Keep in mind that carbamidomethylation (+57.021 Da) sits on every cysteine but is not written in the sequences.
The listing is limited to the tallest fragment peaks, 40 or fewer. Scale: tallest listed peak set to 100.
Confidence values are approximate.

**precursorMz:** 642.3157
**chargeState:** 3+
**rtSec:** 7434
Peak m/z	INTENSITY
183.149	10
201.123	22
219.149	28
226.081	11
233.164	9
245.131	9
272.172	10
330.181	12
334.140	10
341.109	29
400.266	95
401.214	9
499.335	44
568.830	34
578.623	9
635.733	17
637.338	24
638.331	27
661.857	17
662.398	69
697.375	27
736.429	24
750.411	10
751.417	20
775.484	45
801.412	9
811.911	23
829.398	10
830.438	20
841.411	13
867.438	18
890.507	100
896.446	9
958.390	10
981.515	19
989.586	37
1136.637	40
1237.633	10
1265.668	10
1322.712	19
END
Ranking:
#1 (carb)-MQNDAGEFVDLYVPRK	99%
Mods: carbamylation on the N-terminus | Chemical formula: C84H129N23O27S | Mass error: +5.4 ppm | Intensity explained: 60% | Protein match: Small ribosomal subunit protein eS21 (RPS21, P63220) | Residues the ladder does not order: M1-Q2, N3-D4, G6-E7, P14-K16
Peak identities: 400.27 is y3; 499.34 is y4; 662.40 is y5; 775.48 is y6; 890.51 is y7; 989.59 is y8; 1136.64 is y9; 568.83 is y9++; 1322.71 is y11; 661.86 is y11++; 697.38 is y12++; 811.91 is y14++; 867.44 is y15-NH3++; 334.14 is internal GEF

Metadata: In terms of species, the sample is from Homo sapiens. Recorded for this sample: material: cell lysate tryptic digest; method: 1D RP UHPLC-MS/MS, 180 min gradient. Digestion enzyme: trypsin. Peptide fragmentation: HCD.